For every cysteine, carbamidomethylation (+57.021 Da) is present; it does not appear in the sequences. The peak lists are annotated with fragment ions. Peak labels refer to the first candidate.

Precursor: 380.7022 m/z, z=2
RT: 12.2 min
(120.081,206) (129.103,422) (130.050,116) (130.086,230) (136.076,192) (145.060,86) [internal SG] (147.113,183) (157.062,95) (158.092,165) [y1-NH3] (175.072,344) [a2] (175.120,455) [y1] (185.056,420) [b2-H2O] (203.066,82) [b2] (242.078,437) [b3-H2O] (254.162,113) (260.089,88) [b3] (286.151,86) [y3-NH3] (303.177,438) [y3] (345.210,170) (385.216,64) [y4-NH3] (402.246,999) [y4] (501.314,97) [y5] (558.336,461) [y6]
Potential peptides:
1. DSGVVGAR, probability 99%
Elemental formula: C30H53N11O12
Calculated monoisotopic mass: 759.3875 Da
Mass error: +3.1 ppm
Intensity explained: 71%
Source protein: OTU domain-containing protein 5 (OTUD5, Q96G74)
Location: 53-60
Organism: Homo sapiens
Neutral mass: 759.390 Da

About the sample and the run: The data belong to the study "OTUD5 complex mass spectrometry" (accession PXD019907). Sample species: Homo sapiens. The sample: strain: Hep3B; material: nuclear extract; genotype: stable Flag-OTUD5 overexpression; treatment: bait: Flag-OTUD5; medium: DMEM with 10% FBS; extract: anti-Flag M2 immunoprecipitation. Cleavage enzyme: trypsin. Measured on Q Exactive HF (HCD).